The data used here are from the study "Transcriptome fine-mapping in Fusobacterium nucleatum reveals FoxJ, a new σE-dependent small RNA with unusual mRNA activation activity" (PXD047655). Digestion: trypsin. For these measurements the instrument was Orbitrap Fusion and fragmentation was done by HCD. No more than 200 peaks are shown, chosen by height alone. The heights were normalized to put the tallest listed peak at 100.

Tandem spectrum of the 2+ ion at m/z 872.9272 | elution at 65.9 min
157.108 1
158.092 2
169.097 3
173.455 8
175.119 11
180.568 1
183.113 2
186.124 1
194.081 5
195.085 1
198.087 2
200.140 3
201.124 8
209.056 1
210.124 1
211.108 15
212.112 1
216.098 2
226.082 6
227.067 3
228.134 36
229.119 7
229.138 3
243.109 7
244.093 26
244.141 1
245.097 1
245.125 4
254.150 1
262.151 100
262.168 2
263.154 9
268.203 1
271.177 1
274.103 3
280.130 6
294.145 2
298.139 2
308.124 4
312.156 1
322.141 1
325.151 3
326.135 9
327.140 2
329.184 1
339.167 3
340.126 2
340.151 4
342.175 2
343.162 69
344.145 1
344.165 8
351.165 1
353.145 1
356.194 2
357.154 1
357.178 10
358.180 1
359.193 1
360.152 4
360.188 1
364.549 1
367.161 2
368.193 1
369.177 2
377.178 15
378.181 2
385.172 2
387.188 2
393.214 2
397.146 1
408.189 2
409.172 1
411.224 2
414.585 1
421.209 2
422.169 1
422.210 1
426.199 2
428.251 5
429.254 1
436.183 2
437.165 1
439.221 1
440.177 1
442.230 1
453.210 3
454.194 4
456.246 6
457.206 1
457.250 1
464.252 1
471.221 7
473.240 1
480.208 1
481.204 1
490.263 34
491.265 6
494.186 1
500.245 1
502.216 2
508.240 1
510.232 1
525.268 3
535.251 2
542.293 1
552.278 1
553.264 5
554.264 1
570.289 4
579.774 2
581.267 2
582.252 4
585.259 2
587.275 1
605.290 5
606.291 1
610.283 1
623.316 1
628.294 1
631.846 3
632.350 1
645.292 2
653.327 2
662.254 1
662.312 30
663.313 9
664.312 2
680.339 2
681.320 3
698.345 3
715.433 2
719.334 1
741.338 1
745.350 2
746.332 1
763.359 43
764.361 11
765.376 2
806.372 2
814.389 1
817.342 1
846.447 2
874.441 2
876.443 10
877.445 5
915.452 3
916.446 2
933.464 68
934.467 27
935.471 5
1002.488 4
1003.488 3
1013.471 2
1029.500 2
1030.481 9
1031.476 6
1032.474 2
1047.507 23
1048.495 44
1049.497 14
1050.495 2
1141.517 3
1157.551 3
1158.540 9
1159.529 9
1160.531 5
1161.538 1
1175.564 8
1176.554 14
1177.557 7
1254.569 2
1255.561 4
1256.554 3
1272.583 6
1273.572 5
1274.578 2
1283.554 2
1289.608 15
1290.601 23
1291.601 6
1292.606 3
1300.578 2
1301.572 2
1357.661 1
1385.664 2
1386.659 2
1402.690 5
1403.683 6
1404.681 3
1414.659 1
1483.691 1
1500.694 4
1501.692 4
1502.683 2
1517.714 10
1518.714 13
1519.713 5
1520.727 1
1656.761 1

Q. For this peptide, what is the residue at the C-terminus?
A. R (arginine).

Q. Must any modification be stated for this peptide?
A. No, nothing to report.

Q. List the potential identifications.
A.
  VQDLNQNGLTGDIDSR (0.99)

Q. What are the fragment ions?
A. 262.15: y2 | 343.16: b3 | 933.46: y9 | 763.36: y7 | 228.13: b2 | 490.26: y4 | 662.31: y6 | 934.47: y9 iso1 | 244.09: QD internal | 1290.60: y12 iso1 | 1047.51: y10 | 211.11: b2-NH3 | 1289.61: y12 | 377.18: y3 | 1518.71: y14 iso1 | 764.36: y7 iso1 | 175.12: y1 | 876.44: y8 | 357.18: QDL internal | 1517.71: y14 | 663.31: y6 iso1 | 1158.54: y11-NH3 | 1030.48: y10-NH3 | 263.15: y2 iso1 | 326.14: b3-NH3 | 201.12: DL-CO internal | 344.17: b3 iso1 | 1175.56: y11 | 243.11: NQ internal | 229.12: DL internal | 471.22: QDLN internal | 1291.60: y12 iso2 | 491.27: y4 iso1 | 1031.48: y10-NH3 iso1 | 1272.58: y12-NH3 | 1403.68: y13 iso1 | 456.25: b4 | 428.25: a4 | 877.45: y8 iso1 | 605.29: y5 | 935.47: y9 iso2 | 1519.71: y14 iso2 | 1402.69: y13 | 553.26: b5-NH3 | 570.29: b5 | 245.13: y2-NH3 | 1500.69: y14-NH3 | 360.15: y3-NH3 | 1501.69: y14-NH3 iso1 | 274.10: TGD internal | 1157.55: y11-H2O | 325.15: b3-H2O | 681.32: b6-NH3 | 698.35: b6 | 915.45: y9-H2O | 1292.61: y12 iso3 | 229.14: b2 iso1 | 200.14: a2 | 1404.68: y13 iso2 | 664.31: y6 iso2 | 378.18: y3 iso1 | 158.09: y1-NH3 | 745.35: y7-H2O | 1502.68: y14-NH3 iso2 | 1386.66: y13-NH3 iso1 | 1032.47: y10-NH3 iso2 | 356.19: LNQ internal | 579.77: y11-NH3²⁺ | 387.19: LTGD internal | 1029.50: y10-H2O | 680.34: b6-H2O | 216.10: QD-CO internal | 327.14: b3-NH3 iso1 | 1385.66: y13-NH3 | 329.18: GLTG internal | 552.28: b5-H2O | 814.39: y15-H2O²⁺ | 439.22: b4-NH3 | 746.33: y7-NH3 | 212.11: b2-NH3 iso1 | 1483.69: b14 | 606.29: y5 iso1 | 554.26: b5-NH3 iso1 | 587.28: y5-H2O | 245.10: QD internal iso1 | 358.18: QDL internal iso1 | 357.15: NQN internal | 473.24: y4-NH3 | 542.29: a5 | 1520.73: y14 iso3 | 344.15: DID internal | 429.25: a4 iso1 | 457.25: b4 iso1 | 210.12: b2-H2O | 157.11: y1-H2O | 244.14: y2-H2O

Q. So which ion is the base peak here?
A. The annotation at m/z 262.151 is y2, which stands for the last 2 residues (SR), charge 1+.

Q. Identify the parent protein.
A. Outer membrane protein transport protein, Ompp1/FadL/TodX family (HMPREF0397_0080, D5RA45), residues 244 to 259.

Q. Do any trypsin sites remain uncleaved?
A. There are none.